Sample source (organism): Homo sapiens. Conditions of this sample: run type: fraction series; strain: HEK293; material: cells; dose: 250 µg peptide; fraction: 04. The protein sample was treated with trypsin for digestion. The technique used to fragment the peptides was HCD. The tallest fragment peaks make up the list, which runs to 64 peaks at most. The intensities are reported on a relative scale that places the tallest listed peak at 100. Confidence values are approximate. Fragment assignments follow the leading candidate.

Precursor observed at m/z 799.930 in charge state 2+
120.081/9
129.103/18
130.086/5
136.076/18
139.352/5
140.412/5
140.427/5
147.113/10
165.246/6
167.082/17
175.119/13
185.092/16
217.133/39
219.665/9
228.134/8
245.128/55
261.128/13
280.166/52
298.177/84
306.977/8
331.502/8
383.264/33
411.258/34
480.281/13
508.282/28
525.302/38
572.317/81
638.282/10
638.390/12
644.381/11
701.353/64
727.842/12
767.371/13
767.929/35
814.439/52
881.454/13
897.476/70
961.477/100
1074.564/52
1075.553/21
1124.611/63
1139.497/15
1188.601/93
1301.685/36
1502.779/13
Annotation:
- 167.082: b2-H2O+
- 175.119: y1+
- 185.092: b2+
- 228.134: internal-IN
- 261.128: internal-IM[Oxidation]
- 280.166: b3-H2O+
- 298.177: b3+
- 383.264: a4+
- 411.258: b4+
- 508.282: b5-NH3+
- 525.302: b5+
- 572.317: y5+
- 638.390: b6+
- 701.353: y6+
- 767.929: prec-CH4SO++
- 814.439: y7+
- 897.476: y8-CH4SO+
- 961.477: y8+
- 1074.564: y9+
- 1124.611: b10+
- 1188.601: y10+
- 1301.685: y11+
Proposed sequence: PSLINIM[Oxidation]IEPQATR (confidence 99%)
PTMs: oxidation on M7 | Formula: C69H119N19O22S | Theoretical neutral mass: 1597.8498 Da | Matched intensity: 76% | From protein: 2-hydroxyacyl-CoA lyase 1 (HACL1, Q9UJ83) | Measured neutral mass: 1597.845 Da